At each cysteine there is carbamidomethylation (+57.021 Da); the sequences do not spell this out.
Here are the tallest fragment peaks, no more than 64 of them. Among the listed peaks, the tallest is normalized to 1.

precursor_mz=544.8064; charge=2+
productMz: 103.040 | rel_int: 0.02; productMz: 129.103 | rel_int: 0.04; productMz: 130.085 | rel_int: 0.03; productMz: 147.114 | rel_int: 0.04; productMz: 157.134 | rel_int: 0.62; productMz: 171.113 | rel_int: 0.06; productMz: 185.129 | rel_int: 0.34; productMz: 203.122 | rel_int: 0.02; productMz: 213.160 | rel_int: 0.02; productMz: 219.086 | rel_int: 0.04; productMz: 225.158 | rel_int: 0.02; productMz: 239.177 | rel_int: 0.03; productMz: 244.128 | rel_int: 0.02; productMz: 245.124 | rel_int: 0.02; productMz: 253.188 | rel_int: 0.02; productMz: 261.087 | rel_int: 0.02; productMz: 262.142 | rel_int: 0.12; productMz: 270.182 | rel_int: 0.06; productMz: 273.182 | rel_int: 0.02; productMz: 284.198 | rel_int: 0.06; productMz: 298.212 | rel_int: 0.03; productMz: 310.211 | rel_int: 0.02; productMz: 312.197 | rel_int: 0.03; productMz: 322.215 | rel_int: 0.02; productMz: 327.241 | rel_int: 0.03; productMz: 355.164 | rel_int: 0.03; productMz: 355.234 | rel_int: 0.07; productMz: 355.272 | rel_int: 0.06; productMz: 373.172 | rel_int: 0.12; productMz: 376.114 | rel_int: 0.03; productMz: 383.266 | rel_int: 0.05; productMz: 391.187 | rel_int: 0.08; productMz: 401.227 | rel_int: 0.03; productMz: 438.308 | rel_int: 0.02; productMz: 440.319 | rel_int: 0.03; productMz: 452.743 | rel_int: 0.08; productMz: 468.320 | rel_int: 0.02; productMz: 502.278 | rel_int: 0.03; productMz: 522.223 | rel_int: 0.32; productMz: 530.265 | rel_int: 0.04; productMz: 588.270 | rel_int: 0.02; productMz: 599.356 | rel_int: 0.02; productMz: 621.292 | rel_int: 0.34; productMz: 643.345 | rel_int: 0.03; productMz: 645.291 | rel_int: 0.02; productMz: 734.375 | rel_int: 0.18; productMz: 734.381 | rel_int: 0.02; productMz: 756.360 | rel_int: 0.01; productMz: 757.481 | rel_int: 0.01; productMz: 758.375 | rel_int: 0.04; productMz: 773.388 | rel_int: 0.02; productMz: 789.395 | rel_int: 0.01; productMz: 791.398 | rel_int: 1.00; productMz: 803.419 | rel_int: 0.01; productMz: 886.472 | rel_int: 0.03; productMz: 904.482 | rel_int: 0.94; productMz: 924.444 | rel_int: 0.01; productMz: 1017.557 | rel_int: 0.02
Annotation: [(147.114, "y1"), (262.142, "y2"), (391.187, "y3"), (522.223, "y4"), (621.292, "y5"), (734.375, "y6"), (791.398, "y7"), (904.482, "y8"), (452.743, "y8 2+"), (1017.557, "y9"), (185.129, "b2"), (298.212, "b3"), (355.234, "b4"), (468.320, "b5"), (129.103, "y1-H2O"), (130.085, "y1-NH3"), (244.128, "y2-H2O"), (373.172, "y3-H2O"), (773.388, "y7-H2O"), (886.472, "y8-H2O"), (157.134, "a2"), (327.241, "a4"), (171.113, "int. IG"), (213.160, "int. LV"), (270.182, "int. GLV"), (284.198, "int. IIG"), (383.266, "int. IGLV")]
Peptide candidates:
1. AIIGLVMEDK	99%
Modifications: none; Monoisotopic mass: 1087.5947 Da; Share of listed intensity explained: 86%; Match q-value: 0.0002; Source protein: Sucrose-binding protein-like (LOC101499776, A0A1S2XVJ8); Position in protein: 155-164; Taxon: Cicer arietinum; Neutral mass: 1087.598 Da; Order not shown by the fragments: none

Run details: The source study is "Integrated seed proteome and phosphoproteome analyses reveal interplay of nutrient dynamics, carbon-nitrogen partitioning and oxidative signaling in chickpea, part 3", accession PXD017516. This one is from Cicer arietinum. Sample details: material: seed; extract: TiO2 phosphopeptide enrichment. Enzyme used for proteolysis: trypsin. Acquired on TripleTOF 6600.